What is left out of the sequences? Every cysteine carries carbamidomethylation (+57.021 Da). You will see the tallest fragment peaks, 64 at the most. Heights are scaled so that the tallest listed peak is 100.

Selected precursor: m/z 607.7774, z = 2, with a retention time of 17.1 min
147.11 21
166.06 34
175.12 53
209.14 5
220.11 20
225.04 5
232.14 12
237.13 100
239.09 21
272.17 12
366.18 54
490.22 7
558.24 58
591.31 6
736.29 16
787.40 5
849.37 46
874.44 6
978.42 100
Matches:
1. VHEIMDEEGR (confidence 99%)
Molecular formula: C49H79N15O19S
Theoretical neutral mass: 1213.5397 Da
Share of listed intensity explained: 78%
Bonds covered: 7 of 9
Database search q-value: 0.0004
Ions assigned: y1 +R = 175.12; y2 +G = 232.14; y4 +EE = 490.22; y6 +MD = 736.29; y7 +I = 849.37; y8 +E = 978.42; y9^2 +H = 558.24; b2 +VH = 237.13; b3 +E = 366.18; a2 = 209.14

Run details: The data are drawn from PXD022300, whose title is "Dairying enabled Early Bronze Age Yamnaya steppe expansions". Digestion protease: trypsin. MS/MS acquired on Q Exactive HF.